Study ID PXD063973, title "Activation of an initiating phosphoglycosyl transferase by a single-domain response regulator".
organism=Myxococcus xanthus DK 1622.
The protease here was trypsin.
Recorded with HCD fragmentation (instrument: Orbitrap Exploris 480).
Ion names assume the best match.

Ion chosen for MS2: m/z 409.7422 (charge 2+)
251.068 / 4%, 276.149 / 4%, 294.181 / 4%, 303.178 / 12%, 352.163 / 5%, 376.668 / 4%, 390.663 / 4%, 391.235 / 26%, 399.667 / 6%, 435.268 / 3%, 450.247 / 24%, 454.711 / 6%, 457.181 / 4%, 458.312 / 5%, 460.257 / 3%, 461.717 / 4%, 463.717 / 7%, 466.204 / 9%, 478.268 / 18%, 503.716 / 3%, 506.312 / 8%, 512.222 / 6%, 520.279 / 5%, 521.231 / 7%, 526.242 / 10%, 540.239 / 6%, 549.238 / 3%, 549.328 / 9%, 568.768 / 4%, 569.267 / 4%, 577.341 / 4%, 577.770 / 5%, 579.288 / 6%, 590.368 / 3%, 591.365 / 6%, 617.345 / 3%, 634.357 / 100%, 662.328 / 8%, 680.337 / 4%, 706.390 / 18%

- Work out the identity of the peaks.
  294.181 -> y2, 391.235 -> y3, 460.257 -> y4-H2O, 478.268 -> y4, 577.341 -> y5, 634.357 -> y6

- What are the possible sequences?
  AIGVSPFK, probability 99%

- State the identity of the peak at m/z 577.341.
  It is y5 at m/z 577.341: the last 5 residues (VSPFK), charge 1+.

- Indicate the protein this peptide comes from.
  Chaperone protein DnaK (dnaK, P95334), residues 85 to 92.

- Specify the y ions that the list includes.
  y2, y3, y4, y5 and y6.

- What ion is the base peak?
  The signal at m/z 634.357 is annotated y6: the last 6 residues (GVSPFK), charge 1+.